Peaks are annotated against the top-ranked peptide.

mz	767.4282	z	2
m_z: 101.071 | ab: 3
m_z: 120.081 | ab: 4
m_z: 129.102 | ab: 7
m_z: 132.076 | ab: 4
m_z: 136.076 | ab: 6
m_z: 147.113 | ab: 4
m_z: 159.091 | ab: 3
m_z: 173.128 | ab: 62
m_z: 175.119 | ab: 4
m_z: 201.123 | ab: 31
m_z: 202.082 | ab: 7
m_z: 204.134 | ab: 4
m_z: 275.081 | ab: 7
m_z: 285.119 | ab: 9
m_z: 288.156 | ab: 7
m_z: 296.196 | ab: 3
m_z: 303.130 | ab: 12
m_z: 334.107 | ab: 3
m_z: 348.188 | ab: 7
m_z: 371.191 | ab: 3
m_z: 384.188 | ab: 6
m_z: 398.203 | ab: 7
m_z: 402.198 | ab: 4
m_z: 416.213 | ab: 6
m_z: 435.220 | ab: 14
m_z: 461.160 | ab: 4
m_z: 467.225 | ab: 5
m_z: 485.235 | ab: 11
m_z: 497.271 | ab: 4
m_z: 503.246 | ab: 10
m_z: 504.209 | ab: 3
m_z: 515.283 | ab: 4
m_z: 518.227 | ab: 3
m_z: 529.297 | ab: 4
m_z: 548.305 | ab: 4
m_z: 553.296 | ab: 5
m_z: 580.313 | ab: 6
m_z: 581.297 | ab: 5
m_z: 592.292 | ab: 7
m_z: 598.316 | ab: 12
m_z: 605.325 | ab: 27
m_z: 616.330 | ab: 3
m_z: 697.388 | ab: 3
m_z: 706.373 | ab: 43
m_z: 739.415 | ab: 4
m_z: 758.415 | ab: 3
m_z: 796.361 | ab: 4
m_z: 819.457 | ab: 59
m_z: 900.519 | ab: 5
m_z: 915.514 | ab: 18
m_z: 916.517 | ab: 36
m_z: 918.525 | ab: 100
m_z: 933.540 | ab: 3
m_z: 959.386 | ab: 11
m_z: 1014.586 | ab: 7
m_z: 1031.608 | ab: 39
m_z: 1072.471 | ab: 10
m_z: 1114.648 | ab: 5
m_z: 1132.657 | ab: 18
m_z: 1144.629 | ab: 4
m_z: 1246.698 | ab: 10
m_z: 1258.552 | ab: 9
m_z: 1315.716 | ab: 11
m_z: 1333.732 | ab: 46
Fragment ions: 101.071 [a2]; 129.102 [y1-H2O]; 147.113 [y1]; 288.156 [int ISS]; 398.203 [b5-H2O]; 416.213 [b5]; 503.246 [y4-NH3]; 529.297 [b6]; 598.316 [b7-H2O]; 616.330 [b7]; 697.388 [b8-H2O]; 706.373 [y6]; 758.415 [prec-H2O++]; 819.457 [y7]; 900.519 [y8-H2O]; 915.514 [b10]; 918.525 [y8]; 1014.586 [b11]
Likeliest peptide: GAISSLSVLSVRGC(+57.02)K - 70%; GAISSLVSLSVRGC(+57.02)K - 5%; anything else - 25%
The order of two neighbouring residues is in doubt.

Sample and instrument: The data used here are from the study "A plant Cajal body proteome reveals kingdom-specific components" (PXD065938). The analysed material came from Nicotiana benthamiana. The sample: material: leaf nuclear fractions and isolated Cajal bodies; extract: fluorescence-activated sorted nuclei and particles, crosslink reversed; method: label-free, Orbitrap Exploris 480, top20 HCD; pooled peak list. The digest was prepared with trypsin. These are deconvoluted peaks, so an ion of higher charge, the precursor included, can appear at its 1+ m/z.